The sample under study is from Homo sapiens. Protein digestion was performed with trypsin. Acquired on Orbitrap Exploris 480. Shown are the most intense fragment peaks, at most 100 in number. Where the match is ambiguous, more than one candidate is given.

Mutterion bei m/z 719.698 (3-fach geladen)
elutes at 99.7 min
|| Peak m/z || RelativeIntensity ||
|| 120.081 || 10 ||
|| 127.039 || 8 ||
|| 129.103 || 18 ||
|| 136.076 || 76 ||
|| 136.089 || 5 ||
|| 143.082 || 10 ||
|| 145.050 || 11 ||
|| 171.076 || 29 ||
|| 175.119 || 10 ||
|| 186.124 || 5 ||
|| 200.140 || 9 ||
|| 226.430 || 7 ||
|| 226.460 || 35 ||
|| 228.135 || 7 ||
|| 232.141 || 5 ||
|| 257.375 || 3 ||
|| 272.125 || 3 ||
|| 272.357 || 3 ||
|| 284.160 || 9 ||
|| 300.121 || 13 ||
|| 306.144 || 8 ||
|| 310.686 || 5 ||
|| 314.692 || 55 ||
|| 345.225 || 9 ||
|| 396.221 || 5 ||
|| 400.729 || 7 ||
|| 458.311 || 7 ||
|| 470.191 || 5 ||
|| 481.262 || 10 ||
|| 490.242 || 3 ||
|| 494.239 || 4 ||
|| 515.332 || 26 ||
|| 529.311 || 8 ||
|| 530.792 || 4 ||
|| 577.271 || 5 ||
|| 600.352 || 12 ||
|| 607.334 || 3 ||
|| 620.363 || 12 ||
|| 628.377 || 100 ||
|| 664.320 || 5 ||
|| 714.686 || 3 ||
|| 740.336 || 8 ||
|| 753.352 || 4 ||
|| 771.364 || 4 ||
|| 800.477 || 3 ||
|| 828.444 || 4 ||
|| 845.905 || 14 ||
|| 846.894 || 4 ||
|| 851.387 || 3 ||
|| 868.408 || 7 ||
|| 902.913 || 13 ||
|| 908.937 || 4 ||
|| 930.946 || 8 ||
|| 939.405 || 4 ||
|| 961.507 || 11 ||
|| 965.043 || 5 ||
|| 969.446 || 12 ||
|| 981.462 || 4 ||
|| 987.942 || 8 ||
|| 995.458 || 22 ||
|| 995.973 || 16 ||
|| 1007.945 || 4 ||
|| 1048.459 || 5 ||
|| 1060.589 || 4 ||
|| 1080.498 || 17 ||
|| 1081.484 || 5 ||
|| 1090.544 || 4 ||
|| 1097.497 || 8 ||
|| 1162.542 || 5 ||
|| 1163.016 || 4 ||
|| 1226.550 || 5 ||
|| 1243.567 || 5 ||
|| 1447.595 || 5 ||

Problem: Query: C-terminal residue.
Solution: R, that is, arginine.

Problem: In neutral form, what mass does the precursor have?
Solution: With 1.00728 as the proton mass, (m/z − 1.00728) × 3 = 2156.072 Da.

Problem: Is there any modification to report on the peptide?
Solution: None to report.

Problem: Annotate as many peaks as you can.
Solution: 136.076 [imm(Y)]; 175.119 [y1]; 310.686 [b5^2]; 400.729 [b7-18^2]; 490.242 [y3]; 530.792 [b9^2]; 577.271 [y4]; 620.363 [b5]; 740.336 [y5]; 868.408 [y6]; 969.446 [y7]; 1060.589 [b9]; 1097.497 [y8]; 1226.550 [y9]

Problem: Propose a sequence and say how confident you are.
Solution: HRVVQPTLEQTQYSWER (prob. 99%)
Likely interfering peptide: EHINLGC(+57.02)DMDFDIAGPSIR (3+, m/z 720.67): 494.239 [b4]; 529.311 [y5]; 600.352 [y6]; 939.405 [b8]